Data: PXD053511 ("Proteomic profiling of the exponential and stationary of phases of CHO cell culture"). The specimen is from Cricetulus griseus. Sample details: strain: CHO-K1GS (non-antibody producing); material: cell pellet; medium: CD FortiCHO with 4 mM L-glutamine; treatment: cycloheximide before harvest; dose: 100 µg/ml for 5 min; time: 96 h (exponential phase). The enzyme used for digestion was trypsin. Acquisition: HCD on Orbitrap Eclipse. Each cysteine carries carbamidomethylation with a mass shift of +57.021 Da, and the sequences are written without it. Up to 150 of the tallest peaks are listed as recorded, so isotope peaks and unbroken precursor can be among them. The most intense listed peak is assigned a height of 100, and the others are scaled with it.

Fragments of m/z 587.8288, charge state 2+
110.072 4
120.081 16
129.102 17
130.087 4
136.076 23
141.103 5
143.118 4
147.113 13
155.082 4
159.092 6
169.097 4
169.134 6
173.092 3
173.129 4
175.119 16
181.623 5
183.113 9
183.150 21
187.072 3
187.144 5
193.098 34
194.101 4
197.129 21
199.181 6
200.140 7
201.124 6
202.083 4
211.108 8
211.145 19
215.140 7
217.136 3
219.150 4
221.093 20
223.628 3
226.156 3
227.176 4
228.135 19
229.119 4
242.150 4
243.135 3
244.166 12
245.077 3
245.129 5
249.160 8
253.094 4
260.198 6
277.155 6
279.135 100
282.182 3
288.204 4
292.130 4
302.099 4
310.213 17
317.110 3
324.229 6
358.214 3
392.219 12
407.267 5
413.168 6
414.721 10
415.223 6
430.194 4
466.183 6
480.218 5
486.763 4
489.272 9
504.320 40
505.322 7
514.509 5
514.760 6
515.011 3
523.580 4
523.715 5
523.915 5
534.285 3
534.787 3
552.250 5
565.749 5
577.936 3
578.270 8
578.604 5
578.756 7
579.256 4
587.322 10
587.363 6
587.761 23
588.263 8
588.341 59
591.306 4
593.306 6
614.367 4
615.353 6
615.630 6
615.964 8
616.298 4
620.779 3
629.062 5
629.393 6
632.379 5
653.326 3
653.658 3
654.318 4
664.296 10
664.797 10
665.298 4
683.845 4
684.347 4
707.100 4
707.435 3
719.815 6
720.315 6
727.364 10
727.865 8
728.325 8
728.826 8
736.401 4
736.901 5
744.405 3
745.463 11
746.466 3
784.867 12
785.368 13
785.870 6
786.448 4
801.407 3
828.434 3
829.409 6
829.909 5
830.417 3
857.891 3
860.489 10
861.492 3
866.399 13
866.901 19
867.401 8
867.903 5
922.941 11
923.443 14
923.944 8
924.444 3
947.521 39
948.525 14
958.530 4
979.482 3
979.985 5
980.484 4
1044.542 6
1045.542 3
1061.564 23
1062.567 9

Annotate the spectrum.
147.113: y1 | 260.198: y2 | 407.267: y3 | 504.320: y4 | 632.379: y5 | 745.463: y6 | 860.489: y7 | 947.521: y8 | 1061.564: y9 | 228.135: b2 | 430.194: b4 | 129.102: y1-H2O | 130.087: y1-NH3 | 615.353: y5-NH3 | 1044.542: y9-NH3 | 211.108: b2-NH3 | 413.168: b4-NH3 | 653.326: b6-H2O | 200.140: a2 | 317.110: int NSD | 358.214: int PFI | 120.081: imm F | 505.322: y4 iso1 | 746.466: y6 iso1 | 861.492: y7 iso1 | 948.525: y8 iso1 | 1045.542: y9-NH3 iso1 | 1062.567: y9 iso1

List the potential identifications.
INSDLQPFIK
Probability correct: 0.99